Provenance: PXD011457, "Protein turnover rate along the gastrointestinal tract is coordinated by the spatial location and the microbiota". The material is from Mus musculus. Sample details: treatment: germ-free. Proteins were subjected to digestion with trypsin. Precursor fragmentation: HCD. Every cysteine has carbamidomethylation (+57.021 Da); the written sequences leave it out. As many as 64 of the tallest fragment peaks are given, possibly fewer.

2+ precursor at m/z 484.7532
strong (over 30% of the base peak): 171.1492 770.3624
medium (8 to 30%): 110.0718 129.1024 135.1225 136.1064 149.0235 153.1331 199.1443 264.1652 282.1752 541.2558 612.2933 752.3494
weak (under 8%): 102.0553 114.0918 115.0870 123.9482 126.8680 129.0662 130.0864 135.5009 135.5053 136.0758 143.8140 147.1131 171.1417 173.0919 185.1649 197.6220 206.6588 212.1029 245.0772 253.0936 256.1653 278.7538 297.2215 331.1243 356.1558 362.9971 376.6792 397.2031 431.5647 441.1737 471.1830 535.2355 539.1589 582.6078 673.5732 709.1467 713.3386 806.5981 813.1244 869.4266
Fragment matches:
imm. E	102.0553
int(AG)	129.0662
y1-H2O	135.1225
y1-NH3	136.1064
y1	153.1331
a2	171.1492
int(TA)	173.0919
b2	199.1443
int(DE)	245.0772
b3	256.1653
y2-H2O	264.1652
y2	282.1752
int(AGSD)	331.1243
y8-H2O(2+)	376.6792
y3	397.2031
y5	541.2558
y6	612.2933
y7	713.3386
y8-H2O	752.3494
y8	770.3624
y9	869.4266
Likeliest peptide: VVGTAGSDEK[Label:13C(6)] (prob. 0.99)
Mods: a heavy SILAC label on K10; Formula: C33[13C]6H67N11O17; Share of listed intensity explained: 74%; Cleavages seen: 8 of 9; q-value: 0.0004; From protein: Prostaglandin reductase 1 (Ptgr1, Q91YR9); Protein positions: 169-178; Taxon: Mus musculus